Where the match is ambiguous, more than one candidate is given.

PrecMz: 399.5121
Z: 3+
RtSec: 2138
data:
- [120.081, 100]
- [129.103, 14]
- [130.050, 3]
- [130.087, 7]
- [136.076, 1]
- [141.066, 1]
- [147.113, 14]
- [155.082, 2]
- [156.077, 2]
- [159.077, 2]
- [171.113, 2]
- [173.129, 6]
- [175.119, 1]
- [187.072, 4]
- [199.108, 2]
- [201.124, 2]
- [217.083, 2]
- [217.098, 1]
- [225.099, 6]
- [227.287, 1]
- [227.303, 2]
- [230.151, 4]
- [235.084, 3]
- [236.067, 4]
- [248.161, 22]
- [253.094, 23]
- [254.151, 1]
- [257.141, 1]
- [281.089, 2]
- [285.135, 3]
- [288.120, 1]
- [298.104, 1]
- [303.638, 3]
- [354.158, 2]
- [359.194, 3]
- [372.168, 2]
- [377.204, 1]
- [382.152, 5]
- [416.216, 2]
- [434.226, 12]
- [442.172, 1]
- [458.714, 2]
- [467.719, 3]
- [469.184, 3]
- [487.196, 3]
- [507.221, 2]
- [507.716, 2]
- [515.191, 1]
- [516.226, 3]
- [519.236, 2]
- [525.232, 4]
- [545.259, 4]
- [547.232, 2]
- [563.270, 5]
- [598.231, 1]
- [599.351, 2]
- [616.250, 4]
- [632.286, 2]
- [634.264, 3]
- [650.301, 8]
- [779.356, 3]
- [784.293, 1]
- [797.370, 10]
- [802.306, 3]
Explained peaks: 147.113 y1; 248.161 y2; 377.204 y3; 434.226 y4; 563.270 y5; 650.301 y6; 797.370 y7; 467.719 y8^2; 525.232 y9^2; 547.232 b4; 634.264 b5; 129.103 y1-H2O; 130.087 y1-NH3; 230.151 y2-H2O; 359.194 y3-H2O; 416.216 y4-H2O; 545.259 y5-H2O; 632.286 y6-H2O; 779.356 y7-H2O; 458.714 y8-H2O^2; 516.226 y9-H2O^2; 616.250 b5-H2O; 372.168 a3; 519.236 a4; 159.077 EG-CO internal; 187.072 EG internal; 217.083 SE internal; 225.099 DH-CO internal; 253.094 DH internal; 257.141 HF-CO internal; 285.135 HF internal; 288.120 GET internal; 487.196 DHFS internal; 120.081 imm. F
Assignment: FDHFSEGETK, 99%
Modified residues: none; Precursor error: -0.1 ppm; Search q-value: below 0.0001; Protein match: V-type proton ATPase subunit D (VHA-D, Q9XGM1); Residues: 111-120; Taxon: Arabidopsis thaliana

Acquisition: Species: Arabidopsis thaliana. Seedlings in ½ MS or nitrogen-free ½ MS overnight, 50 µM biotin 1 h; streptavidin pull-down, on-bead trypsin digestion; nanoLC C18 120 min gradient, Orbitrap Exploris 480 DDA with FAIMS (CV −45/−60/−75 V). Sample conditions: strain: Col-0; material: seedlings, 7-day-old; extract: streptavidin pull-down of biotinylated proteins, on-bead trypsin digest. Digestion of the proteins employed trypsin. Recorded with HCD fragmentation (instrument: Orbitrap Exploris 480).